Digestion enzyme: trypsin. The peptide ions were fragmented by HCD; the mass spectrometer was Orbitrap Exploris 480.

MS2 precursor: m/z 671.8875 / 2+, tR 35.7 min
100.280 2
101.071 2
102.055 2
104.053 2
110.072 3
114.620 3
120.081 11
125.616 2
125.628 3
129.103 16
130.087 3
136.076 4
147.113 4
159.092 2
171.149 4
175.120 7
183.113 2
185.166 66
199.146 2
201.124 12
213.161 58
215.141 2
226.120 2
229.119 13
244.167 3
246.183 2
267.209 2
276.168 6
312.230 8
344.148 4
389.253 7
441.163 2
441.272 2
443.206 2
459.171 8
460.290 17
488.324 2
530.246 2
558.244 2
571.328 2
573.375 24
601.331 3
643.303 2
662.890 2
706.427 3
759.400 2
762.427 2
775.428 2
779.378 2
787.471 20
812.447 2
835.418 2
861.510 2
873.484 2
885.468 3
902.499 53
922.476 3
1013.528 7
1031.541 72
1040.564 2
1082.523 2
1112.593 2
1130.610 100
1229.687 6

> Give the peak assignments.
| m/z | ion |
|---|---|
| 175.120 | y1 +R |
| 276.168 | y2 +T |
| 389.253 | y3 +L |
| 460.290 | y4 +A |
| 573.375 | y5 +L |
| 787.471 | y7 +DV |
| 902.499 | y8 +D |
| 1031.541 | y9 +E |
| 1130.610 | y10 +V |
| 1229.687 | y11 +V |
| 213.161 | b2 +LV |
| 312.230 | b3 +V |
| 441.272 | b4 +E |
| 885.468 | y8-NH3 |
| 1013.528 | y9-H2O |
| 1112.593 | y10-H2O |
| 185.166 | a2 |
| 171.149 | int. VV-CO |
| 199.146 | int. VV |
| 201.124 | int. VE-CO |
| 215.141 | int. LT |
| 229.119 | int. VE |
| 344.148 | int. VED |
| 459.171 | int. VEDD |
| 102.055 | imm E |

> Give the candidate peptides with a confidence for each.
LVVEDDVLALTR, very high

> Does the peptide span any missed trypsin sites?
No missed sites.

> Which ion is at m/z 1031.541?
The ion observed at m/z 1031.541 is y9. It represents the last 9 residues (EDDVLALTR), charge 1+.

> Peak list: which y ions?
y1, y2, y3, y4, y5, y7, y8, y9, y10 and y11.